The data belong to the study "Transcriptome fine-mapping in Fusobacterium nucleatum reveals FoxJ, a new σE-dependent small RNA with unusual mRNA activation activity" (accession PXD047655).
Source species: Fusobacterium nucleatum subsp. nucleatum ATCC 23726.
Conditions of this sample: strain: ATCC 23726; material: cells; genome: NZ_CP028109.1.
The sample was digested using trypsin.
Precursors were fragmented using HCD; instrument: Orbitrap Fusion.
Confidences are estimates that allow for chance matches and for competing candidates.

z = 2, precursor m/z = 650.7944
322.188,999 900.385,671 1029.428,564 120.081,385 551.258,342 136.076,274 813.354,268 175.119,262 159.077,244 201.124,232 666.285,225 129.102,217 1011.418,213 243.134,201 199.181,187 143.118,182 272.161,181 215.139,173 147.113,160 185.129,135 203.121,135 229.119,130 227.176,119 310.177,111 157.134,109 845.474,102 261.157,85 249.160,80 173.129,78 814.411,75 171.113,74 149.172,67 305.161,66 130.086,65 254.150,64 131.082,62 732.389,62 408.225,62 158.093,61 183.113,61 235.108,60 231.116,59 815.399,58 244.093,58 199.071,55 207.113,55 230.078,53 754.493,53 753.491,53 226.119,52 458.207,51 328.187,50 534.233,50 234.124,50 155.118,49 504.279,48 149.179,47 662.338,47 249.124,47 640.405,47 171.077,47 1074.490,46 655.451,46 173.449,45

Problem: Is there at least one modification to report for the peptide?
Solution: No, there is none to report.

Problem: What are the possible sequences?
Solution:
1. TGIESFDNDFR	very high, 99%

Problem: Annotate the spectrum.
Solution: 120.081: imm F | 131.082: a2 | 143.118: int(GI-CO) | 158.093: y1-NH3 | 159.077: b2 | 171.113: int(GI) | 175.119: y1 | 207.113: int(SF-CO) | 215.139: int(IE-CO) | 230.078: int(DN) | 235.108: int(SF) | 243.134: int(IE) | 254.150: b3-H2O | 272.161: b3 | 305.161: y2-NH3 | 322.188: y2 | 534.233: y4-NH3 | 551.258: y4 | 666.285: y5 | 813.354: y6 | 900.385: y7 | 1011.418: y8-H2O | 1029.428: y8

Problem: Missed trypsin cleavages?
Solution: No missed cleavages.

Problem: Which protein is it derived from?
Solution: Radical SAM protein (HMPREF0397_1247, D5RDG2), residues 125 to 135.